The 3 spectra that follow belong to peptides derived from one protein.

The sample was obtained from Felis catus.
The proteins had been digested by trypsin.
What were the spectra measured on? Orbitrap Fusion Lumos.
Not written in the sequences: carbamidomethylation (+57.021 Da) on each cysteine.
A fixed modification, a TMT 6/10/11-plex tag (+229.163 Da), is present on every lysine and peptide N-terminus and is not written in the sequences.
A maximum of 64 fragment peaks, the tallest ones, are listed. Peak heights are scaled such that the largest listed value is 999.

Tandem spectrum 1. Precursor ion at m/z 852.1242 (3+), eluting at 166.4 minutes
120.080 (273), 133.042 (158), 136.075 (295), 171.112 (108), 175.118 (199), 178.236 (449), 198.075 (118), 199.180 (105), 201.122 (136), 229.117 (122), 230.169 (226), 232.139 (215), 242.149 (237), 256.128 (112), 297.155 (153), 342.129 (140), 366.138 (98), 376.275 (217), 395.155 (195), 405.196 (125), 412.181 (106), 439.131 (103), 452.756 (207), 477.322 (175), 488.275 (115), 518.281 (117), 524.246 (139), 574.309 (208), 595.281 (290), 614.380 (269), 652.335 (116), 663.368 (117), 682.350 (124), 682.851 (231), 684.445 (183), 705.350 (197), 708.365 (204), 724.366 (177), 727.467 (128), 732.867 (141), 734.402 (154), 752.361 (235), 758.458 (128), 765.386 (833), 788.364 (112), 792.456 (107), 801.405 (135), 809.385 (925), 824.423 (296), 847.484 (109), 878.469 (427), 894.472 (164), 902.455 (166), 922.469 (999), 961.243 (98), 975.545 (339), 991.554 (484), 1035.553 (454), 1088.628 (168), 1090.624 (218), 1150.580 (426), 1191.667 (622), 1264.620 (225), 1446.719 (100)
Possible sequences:
* EYTEGLLDNVTVLIGIAYEGR (99%)
Annotated peaks: 175.118 [y1 +R], 232.139 [y2 +G], 524.246 [y4 +YE], 595.281 [y5 +A], 708.365 [y6 +I], 765.386 [y7 +G], 878.469 [y8 +I], 991.554 [y9 +L], 1090.624 [y10 +V], 1191.667 [y11 +T], 752.361 [b4], 809.385 [b5 +G], 922.469 [b6 +L], 1035.553 [b7 +L], 1150.580 [b8 +D], 1264.620 [b9 +N], 1446.719 [b11-H2O], 724.366 [a4], 894.472 [a6], 171.112 [int. GL], 201.122 [int. VT], 229.117 [int. LD], 242.149 [int. GIA], 136.075 [Y immonium], 230.169 [intact tag]

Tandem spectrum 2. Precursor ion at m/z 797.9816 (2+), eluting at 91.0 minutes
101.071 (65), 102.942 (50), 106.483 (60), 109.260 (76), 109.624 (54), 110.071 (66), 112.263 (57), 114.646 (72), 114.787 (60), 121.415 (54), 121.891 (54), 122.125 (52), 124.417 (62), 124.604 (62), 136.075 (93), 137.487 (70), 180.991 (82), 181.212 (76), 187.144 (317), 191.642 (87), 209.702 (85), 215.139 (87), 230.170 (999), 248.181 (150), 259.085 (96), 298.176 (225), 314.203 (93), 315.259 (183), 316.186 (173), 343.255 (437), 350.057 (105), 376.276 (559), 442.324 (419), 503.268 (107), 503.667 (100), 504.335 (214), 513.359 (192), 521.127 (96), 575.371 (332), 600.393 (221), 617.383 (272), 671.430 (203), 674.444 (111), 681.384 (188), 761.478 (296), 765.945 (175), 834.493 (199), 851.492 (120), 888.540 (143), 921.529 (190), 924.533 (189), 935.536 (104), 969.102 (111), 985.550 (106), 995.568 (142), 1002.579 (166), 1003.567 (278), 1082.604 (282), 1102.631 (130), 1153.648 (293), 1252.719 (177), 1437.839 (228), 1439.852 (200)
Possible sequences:
* LVASAYSVAQK (99%)
Annotated peaks: 376.276 [y1 +K], 504.335 [y2 +Q], 575.371 [y3 +A], 674.444 [y4 +V], 761.478 [y5 +S], 924.533 [y6 +Y], 995.568 [y7 +A], 1082.604 [y8 +S], 1153.648 [y9 +A], 1252.719 [y10 +V], 343.255 [b1 +L], 442.324 [b2 +V], 513.359 [b3 +A], 600.393 [b4 +S], 671.430 [b5 +A], 834.493 [b6 +Y], 921.529 [b7 +S], 1002.579 [b8-H2O], 315.259 [a1], 101.071 [Q immonium], 136.075 [Y immonium], 230.170 [intact tag]

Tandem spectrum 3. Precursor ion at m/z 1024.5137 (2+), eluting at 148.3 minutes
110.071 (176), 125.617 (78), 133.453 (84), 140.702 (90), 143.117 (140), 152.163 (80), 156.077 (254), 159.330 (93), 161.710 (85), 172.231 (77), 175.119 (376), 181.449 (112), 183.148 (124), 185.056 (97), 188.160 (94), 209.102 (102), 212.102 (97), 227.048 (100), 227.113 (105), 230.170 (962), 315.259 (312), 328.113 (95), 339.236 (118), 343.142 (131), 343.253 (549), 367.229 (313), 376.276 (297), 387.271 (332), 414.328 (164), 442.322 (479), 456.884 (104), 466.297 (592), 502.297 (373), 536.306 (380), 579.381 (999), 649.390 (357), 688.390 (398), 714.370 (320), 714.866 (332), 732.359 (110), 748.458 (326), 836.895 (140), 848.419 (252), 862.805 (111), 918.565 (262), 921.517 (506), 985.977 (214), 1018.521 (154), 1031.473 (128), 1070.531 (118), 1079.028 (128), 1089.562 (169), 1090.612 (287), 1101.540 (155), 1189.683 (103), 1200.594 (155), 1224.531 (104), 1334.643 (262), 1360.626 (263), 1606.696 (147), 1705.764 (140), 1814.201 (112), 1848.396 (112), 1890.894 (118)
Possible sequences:
* LVMDCVAAMNPDDVLR (99%)
Annotated peaks: 175.119 [y1 +R], 387.271 [y3 +VL], 502.297 [y4 +D], 714.370 [y6 +PD], 1101.540 [y10], 1200.594 [y11 +V], 1360.626 [y12 +C], 1606.696 [y14 +MD], 1705.764 [y15 +V], 343.253 [b1 +L], 442.322 [b2 +V], 688.390 [b4 +MD], 848.419 [b5 +C], 1018.521 [b7 +VA], 1089.562 [b8 +A], 1334.643 [b10 +MN], 315.259 [a1], 414.328 [a2], 328.113 [int. PDD], 343.142 [int. MNP], 230.170 [intact tag]

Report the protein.
3'(2'),5'-bisphosphate nucleotidase 1 (BPNT1, M3XEI7).

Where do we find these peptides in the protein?
LVASAYSVAQK (11-21), EYTEGLLDNVTVLIGIAYEGR (124-144), LVMDCVAAMNPDDVLR (217-232).

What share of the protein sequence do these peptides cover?
15% (48 of 323 residues).